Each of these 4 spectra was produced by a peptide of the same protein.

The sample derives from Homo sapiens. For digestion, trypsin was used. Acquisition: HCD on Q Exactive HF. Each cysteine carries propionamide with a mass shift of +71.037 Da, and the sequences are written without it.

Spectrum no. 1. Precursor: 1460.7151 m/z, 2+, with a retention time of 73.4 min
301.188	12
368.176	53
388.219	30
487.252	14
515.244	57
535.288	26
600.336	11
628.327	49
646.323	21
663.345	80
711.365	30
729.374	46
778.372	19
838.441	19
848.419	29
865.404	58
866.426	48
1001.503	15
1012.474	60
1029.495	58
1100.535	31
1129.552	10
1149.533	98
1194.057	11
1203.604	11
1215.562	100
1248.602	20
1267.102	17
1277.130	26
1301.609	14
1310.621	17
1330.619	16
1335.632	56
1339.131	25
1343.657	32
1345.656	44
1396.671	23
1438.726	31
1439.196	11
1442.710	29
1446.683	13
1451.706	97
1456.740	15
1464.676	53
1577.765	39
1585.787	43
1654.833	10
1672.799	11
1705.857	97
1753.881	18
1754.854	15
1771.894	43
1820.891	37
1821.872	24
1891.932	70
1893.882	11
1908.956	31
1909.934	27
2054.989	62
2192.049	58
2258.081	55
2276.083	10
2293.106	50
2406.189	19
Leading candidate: MVHFLTHYADKIESVHFSDQFSGPK
Reliability: 0.99
Labelled peaks: 301.188 y3 | 368.176 b3 | 388.219 y4 | 487.252 a4 | 515.244 b4 | 535.288 y5 | 600.336 a5 | 628.327 b5 | 646.323 y6-NH3 | 663.345 y6 | 711.365 b6-H2O | 729.374 b6 | 778.372 y7 | 838.441 a7 | 848.419 b7-H2O | 865.404 y8 | 866.426 b7 | 1001.503 a8 | 1012.474 y9 | 1029.495 b8 | 1100.535 b9 | 1129.552 b19²⁺ | 1149.533 y10 | 1203.604 y21²⁺ | 1215.562 b10 | 1248.602 y11 | 1267.102 b21²⁺ | 1277.130 y22²⁺ | 1301.609 b22-H2O²⁺ | 1310.621 b22²⁺ | 1330.619 b23-NH3²⁺ | 1335.632 y12 | 1339.131 b23²⁺ | 1343.657 b11 | 1345.656 y23²⁺ | 1438.726 b12-H2O | 1446.683 y13-H2O | 1451.706 precursor-H2O²⁺ | 1456.740 b12 | 1464.676 y13 | 1577.765 y14 | 1585.787 b13 | 1672.799 b14 | 1705.857 y15 | 1753.881 b15-H2O | 1754.854 b15-NH3 | 1771.894 b15 | 1820.891 y16 | 1891.932 y17 | 1908.956 b16 | 2054.989 y18 | 2192.049 y19 | 2258.081 b19 | 2276.083 y20-NH3 | 2293.106 y20 | 2406.189 y21

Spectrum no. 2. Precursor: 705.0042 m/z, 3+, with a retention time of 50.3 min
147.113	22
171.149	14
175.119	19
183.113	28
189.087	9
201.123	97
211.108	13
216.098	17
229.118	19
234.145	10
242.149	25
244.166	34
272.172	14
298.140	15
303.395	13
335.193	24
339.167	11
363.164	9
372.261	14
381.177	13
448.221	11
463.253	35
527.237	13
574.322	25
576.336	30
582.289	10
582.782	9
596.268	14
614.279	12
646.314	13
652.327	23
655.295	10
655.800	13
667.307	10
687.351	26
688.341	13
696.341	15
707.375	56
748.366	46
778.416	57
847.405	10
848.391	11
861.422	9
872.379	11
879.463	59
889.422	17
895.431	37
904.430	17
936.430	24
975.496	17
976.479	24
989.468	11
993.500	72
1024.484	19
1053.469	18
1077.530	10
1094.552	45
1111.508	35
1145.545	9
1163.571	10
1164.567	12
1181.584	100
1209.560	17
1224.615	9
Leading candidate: LQKEM[Oxidation]QDLSEFCSDKPK
Reliability: 0.99
Labelled peaks: 147.113 y1 | 242.149 b2 | 244.166 y2 | 372.261 y3 | 448.221 y7²⁺ | 574.322 y5 | 646.314 b5 | 667.307 y16³⁺ | 748.366 y6 | 872.379 y14²⁺ | 889.422 b7 | 895.431 y7 | 904.430 y15-CH4SO²⁺ | 936.430 y15²⁺ | 1024.484 y8 | 1111.508 y9 | 1224.615 y10

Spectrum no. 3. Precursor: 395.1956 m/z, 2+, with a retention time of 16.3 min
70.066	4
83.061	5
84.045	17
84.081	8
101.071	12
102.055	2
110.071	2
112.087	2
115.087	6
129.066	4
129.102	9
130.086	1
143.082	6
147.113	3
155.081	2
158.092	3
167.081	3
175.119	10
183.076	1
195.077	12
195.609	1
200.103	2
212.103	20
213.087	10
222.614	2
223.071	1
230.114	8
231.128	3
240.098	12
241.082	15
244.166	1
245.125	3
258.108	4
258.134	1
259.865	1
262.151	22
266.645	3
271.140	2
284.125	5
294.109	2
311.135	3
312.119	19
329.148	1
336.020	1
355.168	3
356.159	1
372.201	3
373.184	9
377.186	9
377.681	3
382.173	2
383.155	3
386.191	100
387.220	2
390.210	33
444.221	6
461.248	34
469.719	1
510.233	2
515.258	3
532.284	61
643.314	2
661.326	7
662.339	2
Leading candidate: QEAAQSR
Reliability: 0.99
Labelled peaks: 84.045 immonium E-H2O | 101.071 a1 | 102.055 immonium E | 112.087 immonium R-NH3 | 115.087 AA-CO internal | 143.082 AA internal | 158.092 y1-NH3 | 175.119 y1 | 200.103 AQ internal | 222.614 y4-NH3²⁺ | 230.114 a2 | 231.128 y4²⁺ | 240.098 b2-H2O | 241.082 b2-NH3 | 245.125 y2-NH3 | 258.108 b2 | 258.134 y5-NH3²⁺ | 262.151 y2 | 266.645 y5²⁺ | 271.140 AAQ internal | 311.135 b3-H2O | 312.119 b3-NH3 | 329.148 b3 | 372.201 y3-H2O | 373.184 y3-NH3 | 382.173 b4-H2O | 383.155 b4-NH3 | 386.191 precursor-H2O²⁺ | 390.210 y3 | 444.221 y4-NH3 | 461.248 y4 | 510.233 b5-H2O | 515.258 y5-NH3 | 532.284 y5 | 643.314 y6-H2O | 661.326 y6

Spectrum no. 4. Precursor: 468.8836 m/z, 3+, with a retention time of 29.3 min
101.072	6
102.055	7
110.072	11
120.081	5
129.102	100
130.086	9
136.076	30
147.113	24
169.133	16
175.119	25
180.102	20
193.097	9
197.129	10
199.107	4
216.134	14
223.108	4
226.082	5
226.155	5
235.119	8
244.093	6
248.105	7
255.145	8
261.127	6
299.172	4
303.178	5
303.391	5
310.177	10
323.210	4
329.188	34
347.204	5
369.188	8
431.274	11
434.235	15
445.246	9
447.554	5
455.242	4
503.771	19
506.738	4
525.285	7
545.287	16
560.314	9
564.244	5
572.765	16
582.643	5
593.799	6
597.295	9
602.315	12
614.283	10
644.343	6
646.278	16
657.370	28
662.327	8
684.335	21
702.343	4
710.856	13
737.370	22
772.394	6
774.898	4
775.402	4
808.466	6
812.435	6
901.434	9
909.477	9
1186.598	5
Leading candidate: IM[Oxidation]NEEDPEKQR
Reliability: 0.99
Labelled peaks: 101.072 immonium Q | 102.055 immonium E | 175.119 y1 | 197.129 b2-CH4SO | 261.127 b2 | 303.178 y2 | 329.188 y5²⁺ | 431.274 y3 | 447.554 precursor-CH4SO³⁺ | 506.738 y8-H2O²⁺ | 560.314 y4 | 572.765 y9²⁺ | 614.283 y10-CH4SO²⁺ | 646.278 y10²⁺ | 657.370 y5 | 772.394 y6 | 901.434 y7

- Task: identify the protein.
  PAT complex subunit CCDC47 (CCDC47, Q96A33).

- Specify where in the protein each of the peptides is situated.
  LQKEMQDLSEFCSDKPK (272-288), MVHFLTHYADKIESVHFSDQFSGPK (317-341), QEAAQSR (426-432), IMNEEDPEKQR (444-454).

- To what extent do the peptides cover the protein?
  Out of 483 residues, 60; that is 12%.